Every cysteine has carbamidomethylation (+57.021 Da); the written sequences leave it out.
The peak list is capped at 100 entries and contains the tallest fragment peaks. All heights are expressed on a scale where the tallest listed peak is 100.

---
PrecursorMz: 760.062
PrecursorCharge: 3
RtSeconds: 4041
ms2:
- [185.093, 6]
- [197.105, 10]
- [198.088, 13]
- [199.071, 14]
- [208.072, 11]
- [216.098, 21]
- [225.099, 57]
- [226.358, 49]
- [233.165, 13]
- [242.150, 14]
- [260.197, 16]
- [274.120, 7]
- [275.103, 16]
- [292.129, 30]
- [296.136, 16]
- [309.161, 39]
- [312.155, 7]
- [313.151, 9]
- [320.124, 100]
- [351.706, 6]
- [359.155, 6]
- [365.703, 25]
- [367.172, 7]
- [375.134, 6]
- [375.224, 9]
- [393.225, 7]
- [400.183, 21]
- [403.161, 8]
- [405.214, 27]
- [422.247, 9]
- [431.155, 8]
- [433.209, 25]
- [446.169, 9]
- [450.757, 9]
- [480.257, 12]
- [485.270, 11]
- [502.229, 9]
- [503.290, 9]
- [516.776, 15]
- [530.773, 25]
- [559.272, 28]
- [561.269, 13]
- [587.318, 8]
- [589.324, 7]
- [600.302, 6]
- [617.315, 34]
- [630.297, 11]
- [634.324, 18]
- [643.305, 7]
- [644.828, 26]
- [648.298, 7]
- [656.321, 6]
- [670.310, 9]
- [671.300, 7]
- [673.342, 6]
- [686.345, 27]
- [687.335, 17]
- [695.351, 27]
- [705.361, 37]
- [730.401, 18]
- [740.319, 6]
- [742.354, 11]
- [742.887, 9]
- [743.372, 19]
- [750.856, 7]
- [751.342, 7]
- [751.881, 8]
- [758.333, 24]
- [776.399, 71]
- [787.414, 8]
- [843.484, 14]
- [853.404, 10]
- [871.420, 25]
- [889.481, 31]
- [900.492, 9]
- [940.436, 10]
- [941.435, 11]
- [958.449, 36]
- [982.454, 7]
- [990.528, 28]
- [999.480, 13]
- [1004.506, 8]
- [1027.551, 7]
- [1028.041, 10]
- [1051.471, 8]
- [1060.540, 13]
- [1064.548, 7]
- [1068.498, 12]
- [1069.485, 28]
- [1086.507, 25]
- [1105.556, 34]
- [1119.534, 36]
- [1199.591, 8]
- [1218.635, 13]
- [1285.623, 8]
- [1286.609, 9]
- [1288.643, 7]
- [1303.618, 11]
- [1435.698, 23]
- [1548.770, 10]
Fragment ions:
mz,ion
776.399,y(7)
225.099,b(2)
309.161,b(6)²⁺
705.361,y(6)
617.315,b(6)
1105.556,y(10)
889.481,y(8)
990.528,y(9)
686.345,b(13)-H2O²⁺
695.351,b(13)²⁺
644.828,b(12)²⁺
530.773,b(10)²⁺
365.703,b(7)²⁺
1435.698,y(13)
730.401,b(7)
634.324,y(5)
296.136,b(3)
260.197,y(2)
843.484,b(8)
1060.540,b(10)
1218.635,y(11)
480.257,b(5)
485.270,y(4)-H2O
1548.770,y(14)
197.105,a(2)
422.247,b(8)²⁺
446.169,internal-GCLD
450.757,b(9)²⁺
742.887,b(14)-H2O²⁺
375.224,y(3)
787.414,b(15)²⁺
587.318,b(11)²⁺
589.324,a(6)
1027.551,y(19)²⁺
367.172,b(4)
1288.643,b(12)
274.120,internal-CL
393.225,internal-HAAL
375.134,internal-MQD
Top candidate: SHAALHILGCLDTLAAMQDLK - firm, 99%
Modified residues: only the fixed ones | Molecular formula: C98H164N28O30S2 | Measured neutral mass: 2277.164 Da

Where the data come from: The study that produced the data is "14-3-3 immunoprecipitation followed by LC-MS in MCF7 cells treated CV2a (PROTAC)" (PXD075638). Organism: Homo sapiens. Recorded for this sample: strain: MCF7; material: cells; extract: pan-14-3-3 immunoprecipitation. The proteins were cleaved with trypsin. Run on Orbitrap Exploris 480, fragmented with HCD.